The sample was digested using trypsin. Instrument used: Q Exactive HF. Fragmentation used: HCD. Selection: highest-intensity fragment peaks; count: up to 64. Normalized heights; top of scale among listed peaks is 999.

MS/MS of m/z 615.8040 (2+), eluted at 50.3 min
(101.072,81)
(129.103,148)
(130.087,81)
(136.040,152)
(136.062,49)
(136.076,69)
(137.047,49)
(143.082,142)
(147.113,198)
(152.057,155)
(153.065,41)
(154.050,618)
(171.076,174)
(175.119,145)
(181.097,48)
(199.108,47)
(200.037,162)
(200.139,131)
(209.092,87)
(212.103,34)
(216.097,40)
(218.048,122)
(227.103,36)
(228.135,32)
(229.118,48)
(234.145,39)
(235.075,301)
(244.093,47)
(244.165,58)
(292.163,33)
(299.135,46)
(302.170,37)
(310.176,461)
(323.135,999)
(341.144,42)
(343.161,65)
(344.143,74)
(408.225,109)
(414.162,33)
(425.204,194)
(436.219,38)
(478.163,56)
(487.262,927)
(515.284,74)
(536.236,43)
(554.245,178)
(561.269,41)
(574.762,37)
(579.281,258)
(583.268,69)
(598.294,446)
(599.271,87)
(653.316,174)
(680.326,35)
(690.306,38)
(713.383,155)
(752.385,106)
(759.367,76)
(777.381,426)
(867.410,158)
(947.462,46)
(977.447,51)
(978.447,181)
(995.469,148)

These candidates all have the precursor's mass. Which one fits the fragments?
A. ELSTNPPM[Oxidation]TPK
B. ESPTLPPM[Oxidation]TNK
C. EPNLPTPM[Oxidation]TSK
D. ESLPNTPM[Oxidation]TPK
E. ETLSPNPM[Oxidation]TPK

Result: C, EPNLPTPM[Oxidation]TSK. Matches (b and y ions) = 2 for A, 1 for B, 7 for C, 2 for D and 2 for E.

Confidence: 99%
Peak labels: 129.103 is y_1-18 | 130.087 is y_1-17 | 147.113 is y_1 | 199.108 is a_2 | 209.092 is b_2-18 | 227.103 is b_2 | 234.145 is y_2 | 323.135 is b_3-18 | 341.144 is b_3 | 436.219 is b_4-18 | 515.284 is y_5-64 | 561.269 is y_5-18 | 579.281 is y_5 | 680.326 is y_6 | 713.383 is y_7-64 | 759.367 is y_7-18 | 777.381 is y_7
Another precursor seems to contribute: SM[Oxidation]QDVVEDYK [z=2] - 235.075 is b_2 | 310.176 is y_2 | 425.204 is y_3 | 478.163 is b_4 | 554.245 is y_4 | 653.316 is y_5 | 752.385 is y_6 | 867.410 is y_7 | 995.469 is y_8